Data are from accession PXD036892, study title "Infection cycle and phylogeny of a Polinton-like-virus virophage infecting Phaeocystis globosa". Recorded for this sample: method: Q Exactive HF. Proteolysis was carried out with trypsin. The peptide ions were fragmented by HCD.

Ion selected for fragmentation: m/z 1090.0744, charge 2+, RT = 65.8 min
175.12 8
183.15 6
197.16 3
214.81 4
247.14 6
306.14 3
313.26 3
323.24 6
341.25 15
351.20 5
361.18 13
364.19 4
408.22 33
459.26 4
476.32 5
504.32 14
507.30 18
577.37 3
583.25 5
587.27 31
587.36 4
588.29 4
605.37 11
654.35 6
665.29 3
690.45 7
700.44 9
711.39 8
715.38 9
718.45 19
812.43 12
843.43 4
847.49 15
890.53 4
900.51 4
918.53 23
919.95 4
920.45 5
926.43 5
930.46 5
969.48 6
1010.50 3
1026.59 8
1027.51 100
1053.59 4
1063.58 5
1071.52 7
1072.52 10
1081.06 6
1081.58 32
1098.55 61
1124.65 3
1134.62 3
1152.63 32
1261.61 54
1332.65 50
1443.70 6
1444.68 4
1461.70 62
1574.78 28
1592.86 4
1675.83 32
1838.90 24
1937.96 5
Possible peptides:
* KLVYTIEAYAPSQKPEGER 0.99
Modified residues: none
Theoretical neutral mass: 2178.1321 Da
Precursor mass error: +1.0 ppm
Intensity explained: 81%
Backbone bonds with an ion: 15 of 18
Residues the ladder does not order: K1-L2, P15-E16, G17-E18
Annotated peaks: y1 (175.12), y3 (361.18), y5 (587.27), y6 (715.38), y7 (843.43), y8 (930.46), y9 (1027.51), y10 (1098.55), y11 (1261.61), y12 (1332.65), y13 (1461.70), y14 (1574.78), y15 (1675.83), y16 (1838.90), y16(2+) (919.95), y17 (1937.96), y17(2+) (969.48), b3 (341.25), b4 (504.32), b5 (605.37), b6 (718.45), b7 (847.49), b8 (918.53), b9 (1081.58), b10 (1152.63), b14 (1592.86), b3-H2O (323.24), b5-H2O (587.36), b6-H2O (700.44), b8-H2O (900.51), b9-H2O (1063.58), b10-H2O (1134.62), a3 (313.26), a4 (476.32), a5 (577.37), a6 (690.45), a8 (890.53), prec-H2O(2+) (1081.06), internal AYA (306.14), internal VYT (364.19), y16(2+)+i (920.45)